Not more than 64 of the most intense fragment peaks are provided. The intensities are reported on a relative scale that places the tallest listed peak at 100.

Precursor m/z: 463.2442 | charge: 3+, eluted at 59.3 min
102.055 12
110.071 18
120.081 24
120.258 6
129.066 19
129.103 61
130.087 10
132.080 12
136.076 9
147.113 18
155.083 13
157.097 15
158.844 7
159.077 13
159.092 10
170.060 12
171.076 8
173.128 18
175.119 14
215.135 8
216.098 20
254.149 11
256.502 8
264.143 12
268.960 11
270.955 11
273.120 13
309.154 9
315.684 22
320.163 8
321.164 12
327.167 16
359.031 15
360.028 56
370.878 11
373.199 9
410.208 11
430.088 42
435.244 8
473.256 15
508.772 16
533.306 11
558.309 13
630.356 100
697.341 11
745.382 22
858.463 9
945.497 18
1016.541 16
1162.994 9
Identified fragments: {"y1 +R": 175.119, "y4 +TKE": 533.306, "y5 +P": 630.356, "y5²⁺": 315.684, "y6 +D": 745.382, "y6²⁺": 373.199, "y7 +L": 858.463, "y8 +S": 945.497, "y8²⁺": 473.256, "y9 +A": 1016.541, "y9²⁺": 508.772, "y10²⁺ +V": 558.309, "b2 +TN": 216.098, "b3 +G": 273.120, "immonium E": 102.055}
Ranked matches: {"TNGVASLDPTKER": "99%"}
Elemental formula: C57H98N18O22; Calculated mass: 1386.7103 Da; Bonds covered: 9 of 12; Source protein: Protein PET117, mitochondrial (PET117, Q02771); Organism: Saccharomyces cerevisiae; Measured neutral mass: 1386.711 Da

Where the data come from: Sample organism: Saccharomyces cerevisiae. Conditions of this sample: material: mitochondria. Peptides were generated by digestion with trypsin. Measurements were performed with Orbitrap Exploris 480 as the instrument.